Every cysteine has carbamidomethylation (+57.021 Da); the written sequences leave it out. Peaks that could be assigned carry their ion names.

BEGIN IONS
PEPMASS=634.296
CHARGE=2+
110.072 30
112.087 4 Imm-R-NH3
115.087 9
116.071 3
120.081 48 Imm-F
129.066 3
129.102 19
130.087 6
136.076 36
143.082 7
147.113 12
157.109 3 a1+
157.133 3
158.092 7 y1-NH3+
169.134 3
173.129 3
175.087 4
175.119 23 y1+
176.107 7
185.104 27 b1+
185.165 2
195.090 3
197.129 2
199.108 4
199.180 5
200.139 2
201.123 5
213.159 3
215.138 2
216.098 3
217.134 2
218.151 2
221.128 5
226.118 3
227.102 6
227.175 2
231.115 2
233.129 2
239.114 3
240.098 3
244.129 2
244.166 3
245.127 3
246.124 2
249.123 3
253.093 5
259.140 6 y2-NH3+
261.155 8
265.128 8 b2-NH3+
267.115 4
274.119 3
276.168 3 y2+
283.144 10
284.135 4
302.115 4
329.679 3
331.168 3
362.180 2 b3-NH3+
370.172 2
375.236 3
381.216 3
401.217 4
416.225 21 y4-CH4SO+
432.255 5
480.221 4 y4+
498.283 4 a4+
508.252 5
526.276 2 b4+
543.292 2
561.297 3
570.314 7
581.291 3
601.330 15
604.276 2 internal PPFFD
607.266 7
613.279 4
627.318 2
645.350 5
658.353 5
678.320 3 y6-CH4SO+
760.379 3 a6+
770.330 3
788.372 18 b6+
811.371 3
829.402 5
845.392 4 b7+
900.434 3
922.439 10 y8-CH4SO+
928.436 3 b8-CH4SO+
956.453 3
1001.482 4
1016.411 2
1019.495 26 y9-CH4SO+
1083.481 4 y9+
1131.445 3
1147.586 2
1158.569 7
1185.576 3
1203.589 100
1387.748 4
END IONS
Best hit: (+27.99)-RPPFFDGM(+15.99)TR (fairly confident, 85%)
Theoretical neutral mass: 1266.5815 Da
Explained intensity: 33%
Bond coverage: 6 of 9
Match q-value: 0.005
Precursor neutral mass: 1266.577 Da

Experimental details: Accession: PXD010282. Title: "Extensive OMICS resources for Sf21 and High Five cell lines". The study covers Spodoptera frugiperda and Trichoplusia ni. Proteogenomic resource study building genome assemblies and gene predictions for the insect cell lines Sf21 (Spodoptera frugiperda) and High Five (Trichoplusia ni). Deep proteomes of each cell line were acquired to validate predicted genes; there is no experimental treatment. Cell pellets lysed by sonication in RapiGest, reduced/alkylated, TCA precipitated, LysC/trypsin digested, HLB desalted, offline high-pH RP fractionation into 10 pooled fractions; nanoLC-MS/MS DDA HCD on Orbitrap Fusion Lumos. Proteins were cut into peptides with trypsin. Note that fragments of known charge are reported as if singly charged.